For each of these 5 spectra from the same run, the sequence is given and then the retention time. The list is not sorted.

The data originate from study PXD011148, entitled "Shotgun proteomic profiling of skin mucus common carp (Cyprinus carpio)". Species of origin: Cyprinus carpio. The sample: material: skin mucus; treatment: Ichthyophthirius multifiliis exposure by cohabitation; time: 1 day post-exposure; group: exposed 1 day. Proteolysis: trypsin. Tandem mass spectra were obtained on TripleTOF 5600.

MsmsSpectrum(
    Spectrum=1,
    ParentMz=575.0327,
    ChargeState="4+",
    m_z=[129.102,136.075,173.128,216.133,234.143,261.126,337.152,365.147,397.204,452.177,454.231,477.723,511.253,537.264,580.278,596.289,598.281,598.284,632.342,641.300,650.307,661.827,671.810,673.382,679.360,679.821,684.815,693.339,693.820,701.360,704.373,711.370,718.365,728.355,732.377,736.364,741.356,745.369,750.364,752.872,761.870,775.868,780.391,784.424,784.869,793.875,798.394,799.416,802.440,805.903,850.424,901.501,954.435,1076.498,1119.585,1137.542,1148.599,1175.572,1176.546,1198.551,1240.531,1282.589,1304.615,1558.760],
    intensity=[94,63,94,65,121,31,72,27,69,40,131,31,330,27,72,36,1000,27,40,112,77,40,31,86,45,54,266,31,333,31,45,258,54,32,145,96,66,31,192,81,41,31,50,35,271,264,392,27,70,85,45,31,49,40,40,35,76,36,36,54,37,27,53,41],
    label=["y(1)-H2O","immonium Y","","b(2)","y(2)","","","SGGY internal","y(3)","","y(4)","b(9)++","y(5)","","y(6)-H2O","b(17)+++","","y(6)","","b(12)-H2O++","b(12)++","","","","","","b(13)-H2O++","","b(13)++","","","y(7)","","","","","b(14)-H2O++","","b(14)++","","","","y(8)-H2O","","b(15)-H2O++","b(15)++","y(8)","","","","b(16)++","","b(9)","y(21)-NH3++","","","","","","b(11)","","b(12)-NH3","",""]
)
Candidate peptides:
- KSM[Oxidation]SSSSSRPFTSLSLSGGYSK [99%]
RT: 29.0 min

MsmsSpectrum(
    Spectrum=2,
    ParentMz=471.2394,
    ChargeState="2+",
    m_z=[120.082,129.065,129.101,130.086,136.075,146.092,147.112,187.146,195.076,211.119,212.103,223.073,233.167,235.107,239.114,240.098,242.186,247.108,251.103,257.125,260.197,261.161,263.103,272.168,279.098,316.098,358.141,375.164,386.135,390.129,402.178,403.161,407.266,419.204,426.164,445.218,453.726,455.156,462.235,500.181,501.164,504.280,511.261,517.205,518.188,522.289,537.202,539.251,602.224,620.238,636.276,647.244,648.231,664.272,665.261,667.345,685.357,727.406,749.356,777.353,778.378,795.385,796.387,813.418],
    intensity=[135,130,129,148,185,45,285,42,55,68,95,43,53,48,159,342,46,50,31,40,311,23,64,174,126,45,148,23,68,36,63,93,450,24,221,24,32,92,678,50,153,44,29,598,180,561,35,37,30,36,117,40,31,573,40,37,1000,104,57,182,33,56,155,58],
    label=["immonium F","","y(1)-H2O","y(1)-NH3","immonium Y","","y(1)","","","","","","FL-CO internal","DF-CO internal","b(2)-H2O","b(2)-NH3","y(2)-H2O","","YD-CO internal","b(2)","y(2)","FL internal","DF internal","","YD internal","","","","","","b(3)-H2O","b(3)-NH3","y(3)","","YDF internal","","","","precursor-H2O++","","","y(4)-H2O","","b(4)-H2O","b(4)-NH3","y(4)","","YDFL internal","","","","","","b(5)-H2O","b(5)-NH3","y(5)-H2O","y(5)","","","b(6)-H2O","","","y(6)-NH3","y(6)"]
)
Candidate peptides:
- QQYDFLK [99%]
RT: 30.4 min

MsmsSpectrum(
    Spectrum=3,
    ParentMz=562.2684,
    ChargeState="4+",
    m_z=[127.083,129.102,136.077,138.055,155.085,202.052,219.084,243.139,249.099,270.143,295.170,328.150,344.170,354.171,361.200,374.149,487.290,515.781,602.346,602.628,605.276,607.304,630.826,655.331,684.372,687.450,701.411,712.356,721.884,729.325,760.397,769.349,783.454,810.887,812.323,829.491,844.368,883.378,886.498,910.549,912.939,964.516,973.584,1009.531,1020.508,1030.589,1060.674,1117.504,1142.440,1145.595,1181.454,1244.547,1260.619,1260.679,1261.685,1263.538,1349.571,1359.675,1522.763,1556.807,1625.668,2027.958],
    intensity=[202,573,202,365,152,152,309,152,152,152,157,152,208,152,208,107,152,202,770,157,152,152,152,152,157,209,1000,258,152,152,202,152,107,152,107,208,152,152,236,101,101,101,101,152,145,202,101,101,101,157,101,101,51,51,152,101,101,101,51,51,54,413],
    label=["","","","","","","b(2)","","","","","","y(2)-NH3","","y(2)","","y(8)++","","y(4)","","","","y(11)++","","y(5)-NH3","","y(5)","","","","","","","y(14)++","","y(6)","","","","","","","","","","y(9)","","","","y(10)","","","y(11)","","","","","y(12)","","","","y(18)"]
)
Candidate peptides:
- AM[Oxidation]AAQHNM[Oxidation]VDDGSGKVQIWR [99%]
RT: 22.6 min

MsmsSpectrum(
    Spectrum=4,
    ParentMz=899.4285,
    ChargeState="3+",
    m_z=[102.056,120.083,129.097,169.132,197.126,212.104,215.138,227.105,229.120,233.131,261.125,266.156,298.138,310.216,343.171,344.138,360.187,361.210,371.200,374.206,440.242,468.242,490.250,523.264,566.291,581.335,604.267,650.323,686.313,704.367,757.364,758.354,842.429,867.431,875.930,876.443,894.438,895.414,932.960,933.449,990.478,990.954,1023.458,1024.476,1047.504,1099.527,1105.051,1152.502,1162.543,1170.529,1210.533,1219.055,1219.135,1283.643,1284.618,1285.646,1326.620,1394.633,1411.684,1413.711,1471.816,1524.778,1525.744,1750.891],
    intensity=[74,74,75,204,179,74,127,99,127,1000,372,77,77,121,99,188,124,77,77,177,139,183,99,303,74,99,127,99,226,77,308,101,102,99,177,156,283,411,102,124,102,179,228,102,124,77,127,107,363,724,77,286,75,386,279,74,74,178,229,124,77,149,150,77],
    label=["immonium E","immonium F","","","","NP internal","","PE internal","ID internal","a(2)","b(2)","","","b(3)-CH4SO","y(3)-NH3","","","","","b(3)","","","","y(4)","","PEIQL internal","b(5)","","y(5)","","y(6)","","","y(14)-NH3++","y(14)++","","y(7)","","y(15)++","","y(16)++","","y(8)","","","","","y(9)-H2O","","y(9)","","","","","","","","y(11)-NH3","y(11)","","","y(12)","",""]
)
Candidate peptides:
- M[Oxidation]IIDDLDNPEIQLFEHAYYQGR [99%]
RT: 89.9 min

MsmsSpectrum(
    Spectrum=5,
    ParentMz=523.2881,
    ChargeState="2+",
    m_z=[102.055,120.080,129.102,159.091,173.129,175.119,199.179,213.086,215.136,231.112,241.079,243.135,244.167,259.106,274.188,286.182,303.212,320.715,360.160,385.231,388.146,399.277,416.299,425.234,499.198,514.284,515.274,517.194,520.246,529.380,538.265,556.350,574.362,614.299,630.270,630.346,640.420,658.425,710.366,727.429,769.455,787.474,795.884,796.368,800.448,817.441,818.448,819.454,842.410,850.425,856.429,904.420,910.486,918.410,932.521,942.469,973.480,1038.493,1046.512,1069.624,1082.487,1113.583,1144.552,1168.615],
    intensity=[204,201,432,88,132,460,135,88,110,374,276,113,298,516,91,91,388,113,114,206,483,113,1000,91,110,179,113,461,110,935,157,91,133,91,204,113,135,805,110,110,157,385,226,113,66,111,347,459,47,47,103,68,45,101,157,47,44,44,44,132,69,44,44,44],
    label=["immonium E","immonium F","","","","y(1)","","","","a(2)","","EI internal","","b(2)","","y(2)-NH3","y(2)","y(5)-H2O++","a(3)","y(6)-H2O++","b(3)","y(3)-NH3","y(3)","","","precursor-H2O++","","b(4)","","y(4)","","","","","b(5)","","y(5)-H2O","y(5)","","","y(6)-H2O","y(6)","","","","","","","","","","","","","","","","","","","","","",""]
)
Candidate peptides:
- [Gln->pyro-Glu]-QFEEILKR [99%]
RT: 52.0 min